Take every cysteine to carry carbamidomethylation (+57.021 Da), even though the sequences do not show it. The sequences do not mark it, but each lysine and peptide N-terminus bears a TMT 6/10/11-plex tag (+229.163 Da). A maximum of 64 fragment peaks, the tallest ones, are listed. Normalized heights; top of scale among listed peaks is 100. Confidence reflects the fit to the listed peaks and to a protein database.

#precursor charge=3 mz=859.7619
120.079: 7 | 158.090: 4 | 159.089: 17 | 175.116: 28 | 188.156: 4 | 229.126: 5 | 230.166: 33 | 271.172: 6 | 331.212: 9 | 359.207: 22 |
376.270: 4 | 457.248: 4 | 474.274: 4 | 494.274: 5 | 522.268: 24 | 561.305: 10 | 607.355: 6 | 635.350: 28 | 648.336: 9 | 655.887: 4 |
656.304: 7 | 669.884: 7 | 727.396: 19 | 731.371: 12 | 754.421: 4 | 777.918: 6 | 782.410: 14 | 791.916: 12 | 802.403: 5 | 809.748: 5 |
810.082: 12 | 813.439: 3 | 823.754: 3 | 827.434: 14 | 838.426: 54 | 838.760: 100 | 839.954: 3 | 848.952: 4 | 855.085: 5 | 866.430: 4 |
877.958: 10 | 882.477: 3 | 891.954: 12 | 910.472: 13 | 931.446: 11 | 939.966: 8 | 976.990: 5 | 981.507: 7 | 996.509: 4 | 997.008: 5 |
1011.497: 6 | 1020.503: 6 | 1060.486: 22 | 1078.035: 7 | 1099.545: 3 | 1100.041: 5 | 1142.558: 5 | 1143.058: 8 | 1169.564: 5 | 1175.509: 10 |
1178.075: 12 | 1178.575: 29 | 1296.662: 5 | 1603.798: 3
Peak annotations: 175.12 (y1+ +R), 474.27 (y3+ +WL), 561.31 (y4+ +S), 648.34 (y5+ +S), 359.21 (b1+ +E), 522.27 (b2+ +Y), 635.35 (b3+ +L), 782.41 (b4+ +F), 910.47 (b5+ +Q), 981.51 (b6+ +A), 669.88 (b7++ +K), 727.40 (b8++ +D), 791.92 (b9++ +E), 827.43 (b10++ +A), 891.95 (b11++ +E), 158.09 (y1-NH3+), 271.17 (y2-NH3+), 457.25 (y3-NH3+), 229.13 (y3-NH3++), 731.37 (y6-CH4SO+), 931.45 (y8-CH4SO+), 1060.49 (y9-CH4SO+), 1175.51 (y10-CH4SO+), 1603.80 (y12-CH4SO+), 331.21 (a1+), 494.27 (a2+), 607.36 (a3+), 754.42 (a4+), 882.48 (a5+), 838.43 (precursor-CH4SO+++), 120.08 (immonium F), 159.09 (immonium W), 230.17 (intact tag), 838.76 (precursor-CH4SO+++ isotope)
Putative peptide: EYLFQAKDEAEM(+15.99)SSWLR (prob. 99%)
Mods: oxidation on M12; Formula: C110[13C]8H179N25[15N]2O35S; Calculated mass: 2576.2987 Da; Precursor error: -13.5 ppm; Matched intensity: 74%; Bonds covered: 15 of 16; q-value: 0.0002; Protein match: Spectrin beta chain (Sptbn2, Q68FG2); Position in protein: 2305-2321; Observed mass: 2576.264 Da; Stretches of unproven order: W15-L16

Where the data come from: Sample organism: Mus musculus. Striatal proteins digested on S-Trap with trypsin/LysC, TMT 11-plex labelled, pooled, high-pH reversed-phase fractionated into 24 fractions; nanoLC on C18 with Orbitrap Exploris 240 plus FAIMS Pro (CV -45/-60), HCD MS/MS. Conditions of this sample: run type: fraction series; material: striatum; mixed conditions: vehicle + L-dopa and sitagliptin + L-dopa; fraction: fraction 03. Proteolysis was carried out with trypsin. Fragmentation by HCD; spectra measured on Orbitrap Exploris 240.